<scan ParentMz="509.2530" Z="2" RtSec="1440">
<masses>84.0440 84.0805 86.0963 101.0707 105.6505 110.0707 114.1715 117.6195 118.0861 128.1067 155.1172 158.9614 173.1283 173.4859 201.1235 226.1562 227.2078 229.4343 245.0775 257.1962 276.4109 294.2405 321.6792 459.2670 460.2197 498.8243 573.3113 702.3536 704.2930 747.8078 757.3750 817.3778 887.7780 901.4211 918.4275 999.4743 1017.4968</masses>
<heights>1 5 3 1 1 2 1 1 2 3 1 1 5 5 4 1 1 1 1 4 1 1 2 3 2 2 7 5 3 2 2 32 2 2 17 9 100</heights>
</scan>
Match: VTDENGNRL
Est. probability: 98%
Mass error: +2.7 ppm
Bonds covered: 5 of 8
Species: Homo sapiens
Order not shown by the fragments: G6-L9
Labelled peaks:
459.2670 → y4
573.3113 → y5
702.3536 → y6
817.3778 → y7
918.4275 → y8
201.1235 → b2
173.1283 → a2
1017.4968 → precursor
84.0440 → immonium E-H2O
86.0963 → immonium L/I

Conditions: Sample source (organism): Homo sapiens. No protease was used to prepare these peptides. Acquisition was done on Orbitrap Fusion.